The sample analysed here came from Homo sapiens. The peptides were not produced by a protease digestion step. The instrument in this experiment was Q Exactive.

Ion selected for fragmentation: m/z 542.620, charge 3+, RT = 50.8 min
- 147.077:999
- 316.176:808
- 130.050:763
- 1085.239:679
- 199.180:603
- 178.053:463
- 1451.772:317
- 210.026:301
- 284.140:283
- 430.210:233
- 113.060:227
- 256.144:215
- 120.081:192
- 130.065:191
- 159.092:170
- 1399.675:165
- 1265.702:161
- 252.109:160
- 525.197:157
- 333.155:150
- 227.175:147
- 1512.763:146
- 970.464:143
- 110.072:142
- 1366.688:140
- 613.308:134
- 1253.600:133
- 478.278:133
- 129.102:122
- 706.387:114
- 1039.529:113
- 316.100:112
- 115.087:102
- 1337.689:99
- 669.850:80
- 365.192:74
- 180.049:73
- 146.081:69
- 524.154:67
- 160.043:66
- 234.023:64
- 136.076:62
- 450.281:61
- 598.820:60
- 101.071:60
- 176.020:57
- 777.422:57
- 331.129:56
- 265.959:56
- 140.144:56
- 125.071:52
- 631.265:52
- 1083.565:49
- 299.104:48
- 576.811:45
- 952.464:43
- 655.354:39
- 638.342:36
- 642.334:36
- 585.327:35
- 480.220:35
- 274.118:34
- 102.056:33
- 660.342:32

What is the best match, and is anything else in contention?
ILGGHLDAKGSFPWQ
Assignment confidence: confident, 99%

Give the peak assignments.
y1 (147.077), y1-NH3 (130.050), a2 (199.180), y3 (430.210), immonium F (120.081), immonium W (159.092), y13 (1399.675), int(GGH) (252.109), y2 (333.155), b2 (227.175), y14 (1512.763), immonium H (110.072), b5 (478.278), b7 (706.387), int(LGGH) (365.192), a5 (450.281), b12++ (598.820), immonium Q (101.071), b8 (777.422), b13-H2O++ (638.342)

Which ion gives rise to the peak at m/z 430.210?
m/z 430.210 corresponds to y3, i.e. the last 3 residues (PWQ), charge 1+.